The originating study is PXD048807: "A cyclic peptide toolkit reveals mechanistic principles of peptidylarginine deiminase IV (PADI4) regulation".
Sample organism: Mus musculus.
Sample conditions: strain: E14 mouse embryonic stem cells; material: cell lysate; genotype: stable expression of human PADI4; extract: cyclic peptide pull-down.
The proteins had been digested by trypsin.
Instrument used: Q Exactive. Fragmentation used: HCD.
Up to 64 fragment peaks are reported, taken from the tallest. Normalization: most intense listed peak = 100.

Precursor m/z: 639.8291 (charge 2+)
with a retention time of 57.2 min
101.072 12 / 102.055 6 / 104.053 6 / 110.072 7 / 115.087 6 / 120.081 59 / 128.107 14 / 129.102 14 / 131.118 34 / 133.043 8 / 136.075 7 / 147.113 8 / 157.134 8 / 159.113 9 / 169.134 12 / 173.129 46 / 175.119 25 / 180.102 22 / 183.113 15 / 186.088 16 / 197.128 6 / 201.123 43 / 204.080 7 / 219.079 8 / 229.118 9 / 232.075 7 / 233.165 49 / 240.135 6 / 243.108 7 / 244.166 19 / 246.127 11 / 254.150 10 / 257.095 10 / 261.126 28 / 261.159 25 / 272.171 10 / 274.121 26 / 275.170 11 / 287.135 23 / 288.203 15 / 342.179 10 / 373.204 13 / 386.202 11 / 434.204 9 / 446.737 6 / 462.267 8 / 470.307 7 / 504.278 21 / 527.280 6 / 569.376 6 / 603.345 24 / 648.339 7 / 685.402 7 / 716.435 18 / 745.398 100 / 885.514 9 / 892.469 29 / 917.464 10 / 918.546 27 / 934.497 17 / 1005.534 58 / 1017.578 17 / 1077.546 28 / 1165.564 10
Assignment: LC[Carbamidomethyl]AW[Dioxidation]LVSELR (prob. 90%)
Modifications: carbamidomethylation on C2 and dioxidation on W4 | Formula: C56H91N15O17S | Calculated monoisotopic mass: 1277.6438 Da | Share of listed intensity explained: 22% | Bond coverage: 8 of 9 | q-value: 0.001 | Protein: Protein FAM98A (Fam98a, Q3TJZ6) | Position in protein: 45-54 | Taxon: Mus musculus | Observed mass: 1277.644 Da | Order not fixed by the main ion series: S7-E8
Fragment annotation:
ion	m/z
y8	1005.534
b2	274.121
y1	175.119
y5	603.345
y4	504.278
y6	716.435
y7	934.497
y2	288.203
a2	246.127
y7-NH3	917.464
y9	1165.564
imm(C(cam))	133.043
imm(E)	102.055